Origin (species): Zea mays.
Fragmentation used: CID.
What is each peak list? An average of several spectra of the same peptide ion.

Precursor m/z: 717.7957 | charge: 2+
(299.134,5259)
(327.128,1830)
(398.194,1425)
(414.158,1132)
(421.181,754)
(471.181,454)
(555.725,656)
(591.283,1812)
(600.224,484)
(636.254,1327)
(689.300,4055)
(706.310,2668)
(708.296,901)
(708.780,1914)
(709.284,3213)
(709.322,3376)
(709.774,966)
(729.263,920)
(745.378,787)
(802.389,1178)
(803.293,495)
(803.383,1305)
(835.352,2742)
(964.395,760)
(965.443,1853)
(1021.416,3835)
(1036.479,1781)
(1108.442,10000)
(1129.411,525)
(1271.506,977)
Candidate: YYSGEEDGLDMR
Probability: 99%
Other contenders: -
PTMs: none; Molecular formula: C60H87N15O24S; Intensity explained: 70%; Cleavages seen: 9 of 11; Stretches of unproven order: G8-L9, M11-R12
Identified fragments: a2 299.134; b2 327.128; b3 414.158; y3 421.181; b4 471.181; y5 591.283; b5 600.224; y11++ 636.254; y6 706.310; precursor-H2O++ 708.780; precursor-H2O++ isotope 709.284; precursor-H2O++ 2nd isotope 709.774; b6 729.263; y7 835.352; y8 964.395; y9 1021.416; y10 1108.442; b10 1129.411; y11 1271.506